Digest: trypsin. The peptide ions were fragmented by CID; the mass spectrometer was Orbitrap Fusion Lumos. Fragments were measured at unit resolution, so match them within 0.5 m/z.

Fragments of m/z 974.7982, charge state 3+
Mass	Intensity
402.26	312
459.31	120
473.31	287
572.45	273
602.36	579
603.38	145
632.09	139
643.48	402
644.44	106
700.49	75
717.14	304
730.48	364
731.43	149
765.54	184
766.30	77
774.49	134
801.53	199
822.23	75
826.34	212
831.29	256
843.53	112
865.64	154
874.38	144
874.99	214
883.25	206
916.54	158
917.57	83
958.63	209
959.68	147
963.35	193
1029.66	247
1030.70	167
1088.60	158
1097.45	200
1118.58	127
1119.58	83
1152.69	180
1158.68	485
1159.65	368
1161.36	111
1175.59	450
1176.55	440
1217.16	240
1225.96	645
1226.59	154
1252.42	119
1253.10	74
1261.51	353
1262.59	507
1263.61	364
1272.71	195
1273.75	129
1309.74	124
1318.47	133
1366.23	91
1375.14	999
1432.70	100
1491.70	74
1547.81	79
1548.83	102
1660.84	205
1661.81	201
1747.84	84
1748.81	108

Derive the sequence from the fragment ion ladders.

The precursor's neutral mass is 2921.373 Da, given m/z 974.7982 and charge 3+.

Beginning at water plus a proton (19.018), read the y ions from the C-terminus:
y? 402.26: +383.24 = an unread stretch
y? 473.31: +71.05 = A
y? 602.36: +129.05 = E
y? 730.48: +128.12 = Q
y? 843.53: +113.05 = L/I
y? 958.63: +115.10 = D
y? 1118.58: +159.95 = C(+57.02)
y? 1175.59: +57.01 = G
y? 1262.59: +87.00 = S
Subtracting the last y ion from MH+: 1659.79 = an unread stretch

b series, N-terminal residue first, counted from a proton (1.007):
b? 459.31: +458.30 = possibly D + N, or Q + T, after taking off the terminal +229.16 (order not shown)
b? 572.45: +113.14 = L/I
b? 643.48: +71.03 = A
b? 700.49: +57.01 = G
b? 801.53: +101.04 = T
b? 916.54: +115.01 = D
b? 1029.66: +113.12 = L/I
b? 1158.68: +129.02 = E
b? 1272.71: +114.03 = N
b? 1432.70: +159.99 = C(+57.02)
b? 1547.81: +115.11 = D
b? 1660.84: +113.03 = L/I
b? 1747.84: +87.00 = S

Partial sequence: [458.30 Da]LAGTDLENC[Carbamidomethyl]DLSGC[Carbamidomethyl]DLQEA[383.24 Da]. L is written for L/I.

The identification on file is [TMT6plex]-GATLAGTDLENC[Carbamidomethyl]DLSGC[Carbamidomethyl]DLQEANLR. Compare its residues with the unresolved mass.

[TMT6plex]-GAT accounts for the 458.30 gap (calc. 458.269).
NLR accounts for the 383.24 gap (calc. 383.228).
Its calculated mass is 2921.370 Da, and the precursor gives 2921.373.

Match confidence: firm
Fragment ions: 402.26 y3+, 459.31 b3+, 473.31 y4+, 572.45 b4+, 602.36 y5+, 603.38 y5+ 13C, 632.09 y11++, 643.48 b5+, 644.44 b5+ 13C, 700.49 b6+, 717.14 b12++, 730.48 y6+, 731.43 y6+ 13C, 765.54 b13-H2O++, 774.49 b13++, 801.53 b7+, 822.23 b14-H2O++, 826.34 y14++ or y7-NH3+, 831.29 b14++, 843.53 y7+, 865.64 b15-H2O++, 883.25 y15++, 916.54 b8+, 917.57 b8+ 13C, 958.63 y8+, 959.68 y8+ 13C, 1029.66 b9+, 1030.70 b9+ 13C, 1097.45 b19++, 1118.58 y9+, 1119.58 y9+ 13C, 1158.68 b10+, 1159.65 b10+ 13C, 1161.36 b20++, 1175.59 y10+, 1225.96 b21++, 1261.51 b22++, 1262.59 y11+, 1263.61 y11+ 13C, 1272.71 b11+, 1273.75 b11+ 13C, 1318.47 b23++ or y24++, 1432.70 b12+, 1547.81 b13+, 1660.84 b14+, 1661.81 b14+ 13C, 1747.84 b15+, 1748.81 b15+ 13C